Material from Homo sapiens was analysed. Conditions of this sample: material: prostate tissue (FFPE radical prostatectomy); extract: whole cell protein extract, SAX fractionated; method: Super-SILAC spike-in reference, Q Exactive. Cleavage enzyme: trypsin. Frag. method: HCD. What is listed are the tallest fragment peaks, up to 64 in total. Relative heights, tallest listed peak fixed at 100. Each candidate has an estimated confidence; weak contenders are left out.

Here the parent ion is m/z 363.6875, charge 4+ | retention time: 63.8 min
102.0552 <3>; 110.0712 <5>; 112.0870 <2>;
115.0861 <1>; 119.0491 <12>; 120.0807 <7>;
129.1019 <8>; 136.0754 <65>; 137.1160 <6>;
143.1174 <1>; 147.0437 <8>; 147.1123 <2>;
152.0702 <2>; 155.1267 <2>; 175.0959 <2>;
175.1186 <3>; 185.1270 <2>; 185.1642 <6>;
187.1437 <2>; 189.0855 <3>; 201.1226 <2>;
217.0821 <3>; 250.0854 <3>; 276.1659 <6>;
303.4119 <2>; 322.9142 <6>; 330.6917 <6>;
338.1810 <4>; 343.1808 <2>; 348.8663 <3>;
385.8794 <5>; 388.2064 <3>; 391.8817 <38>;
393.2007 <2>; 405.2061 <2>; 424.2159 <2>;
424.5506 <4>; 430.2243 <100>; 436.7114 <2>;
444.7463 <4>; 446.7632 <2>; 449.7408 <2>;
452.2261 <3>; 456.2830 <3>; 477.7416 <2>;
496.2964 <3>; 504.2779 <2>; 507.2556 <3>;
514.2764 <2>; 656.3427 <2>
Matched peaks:
- immonium E, 102.0552
- immonium R-17, 112.0870
- immonium Y, 136.0754
- y1, 175.1186
- y2, 276.1659
- y5^2+, 330.6917
- y8^3+, 348.8663
- y6^2+, 388.2064
- y9^3+, 391.8817
- y3, 405.2061
- y10^3+, 430.2243
- y7^2+, 444.7463
- y4, 504.2779
Match: YDERIDRVETR
Posterior probability: 0.99
Mods: none
Calculated mass: 1450.7165 Da
Bonds covered: 10 of 10
Source protein: Cytoplasmic dynein 1 heavy chain 1 (DYNC1H1, Q14204)
Position in protein: 553-563
Organism: Homo sapiens
Observed mass: 1450.721 Da
Order not fixed by the main ion series: none